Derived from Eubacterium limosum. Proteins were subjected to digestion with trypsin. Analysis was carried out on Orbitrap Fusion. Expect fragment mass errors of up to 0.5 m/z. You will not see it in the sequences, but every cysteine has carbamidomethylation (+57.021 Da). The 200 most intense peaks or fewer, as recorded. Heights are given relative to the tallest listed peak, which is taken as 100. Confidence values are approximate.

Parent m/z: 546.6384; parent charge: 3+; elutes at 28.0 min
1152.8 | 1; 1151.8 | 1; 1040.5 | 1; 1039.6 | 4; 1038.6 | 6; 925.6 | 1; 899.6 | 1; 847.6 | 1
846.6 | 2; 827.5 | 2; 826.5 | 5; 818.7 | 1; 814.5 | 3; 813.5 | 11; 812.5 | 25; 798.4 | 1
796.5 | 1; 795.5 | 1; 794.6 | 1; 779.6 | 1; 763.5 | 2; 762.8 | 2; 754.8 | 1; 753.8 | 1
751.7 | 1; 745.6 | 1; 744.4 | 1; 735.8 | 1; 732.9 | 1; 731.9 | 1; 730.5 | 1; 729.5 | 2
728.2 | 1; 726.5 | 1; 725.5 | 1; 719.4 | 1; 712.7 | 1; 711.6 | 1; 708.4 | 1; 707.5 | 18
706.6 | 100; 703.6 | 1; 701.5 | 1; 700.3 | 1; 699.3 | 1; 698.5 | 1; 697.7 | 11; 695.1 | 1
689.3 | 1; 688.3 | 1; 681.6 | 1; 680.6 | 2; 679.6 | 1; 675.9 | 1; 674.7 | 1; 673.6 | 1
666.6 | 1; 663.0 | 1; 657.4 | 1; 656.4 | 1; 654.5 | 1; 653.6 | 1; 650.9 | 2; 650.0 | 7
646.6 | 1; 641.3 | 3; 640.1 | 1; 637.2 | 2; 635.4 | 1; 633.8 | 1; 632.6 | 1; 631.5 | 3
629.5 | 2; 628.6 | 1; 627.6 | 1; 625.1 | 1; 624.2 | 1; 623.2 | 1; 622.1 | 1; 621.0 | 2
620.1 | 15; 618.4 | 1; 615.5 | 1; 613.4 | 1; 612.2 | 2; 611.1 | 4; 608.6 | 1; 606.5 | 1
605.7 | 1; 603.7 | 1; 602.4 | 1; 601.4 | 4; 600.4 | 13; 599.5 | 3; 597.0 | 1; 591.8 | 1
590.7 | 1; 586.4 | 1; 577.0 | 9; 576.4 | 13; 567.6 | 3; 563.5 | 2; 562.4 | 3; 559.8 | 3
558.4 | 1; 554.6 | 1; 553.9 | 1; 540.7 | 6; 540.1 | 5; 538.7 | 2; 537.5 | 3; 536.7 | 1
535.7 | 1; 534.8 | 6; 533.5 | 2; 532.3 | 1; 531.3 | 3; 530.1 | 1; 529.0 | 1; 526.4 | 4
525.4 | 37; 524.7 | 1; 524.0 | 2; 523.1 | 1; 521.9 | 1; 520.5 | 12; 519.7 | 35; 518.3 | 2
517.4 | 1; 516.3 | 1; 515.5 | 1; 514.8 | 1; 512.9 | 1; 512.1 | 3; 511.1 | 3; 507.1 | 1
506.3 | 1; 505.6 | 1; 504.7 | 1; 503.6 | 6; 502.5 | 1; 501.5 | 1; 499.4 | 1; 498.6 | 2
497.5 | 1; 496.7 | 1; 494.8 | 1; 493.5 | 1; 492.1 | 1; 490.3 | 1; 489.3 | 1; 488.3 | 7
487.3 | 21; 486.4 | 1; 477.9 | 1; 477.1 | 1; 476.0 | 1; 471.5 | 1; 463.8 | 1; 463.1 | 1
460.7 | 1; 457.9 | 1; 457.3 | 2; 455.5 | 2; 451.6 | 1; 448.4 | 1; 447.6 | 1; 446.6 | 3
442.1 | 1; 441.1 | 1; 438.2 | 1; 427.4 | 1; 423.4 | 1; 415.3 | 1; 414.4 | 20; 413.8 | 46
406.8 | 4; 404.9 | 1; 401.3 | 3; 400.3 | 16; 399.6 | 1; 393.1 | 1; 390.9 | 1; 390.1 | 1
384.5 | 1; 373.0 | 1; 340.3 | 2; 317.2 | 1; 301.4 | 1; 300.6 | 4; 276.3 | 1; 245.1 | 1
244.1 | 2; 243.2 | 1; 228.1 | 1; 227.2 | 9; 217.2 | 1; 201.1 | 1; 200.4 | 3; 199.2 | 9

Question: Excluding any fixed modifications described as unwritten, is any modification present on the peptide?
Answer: Negative.

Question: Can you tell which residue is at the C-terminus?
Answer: R, that is, arginine.

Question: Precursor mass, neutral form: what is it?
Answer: The neutral mass is 1636.893 Da, from (m/z − 1.00728) × 3.

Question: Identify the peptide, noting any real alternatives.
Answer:
#1 LILTHFSPEISPQR | confident

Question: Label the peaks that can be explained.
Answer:
199.2: a2+
227.2: b2+
244.1: y4++
340.3: b3+
400.3: y3+
401.3: y3+ 13C
406.8: b7++
413.8: y7++
487.3: y4+
488.3: y4+ 13C
519.7: b9++
576.4: b10++
599.5: y10++
600.4: y5+
601.4: y5+ 13C
620.1: b11++
650.0: y11++
706.6: y12++
729.5: y6+
730.5: y6+ 13C
812.5: b7+
813.5: b7+ 13C
826.5: y7+
827.5: y7+ 13C
1038.6: b9+
1039.6: b9+ 13C

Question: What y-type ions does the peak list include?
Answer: y3, y4, y5, y6, y7, y10, y11 and y12.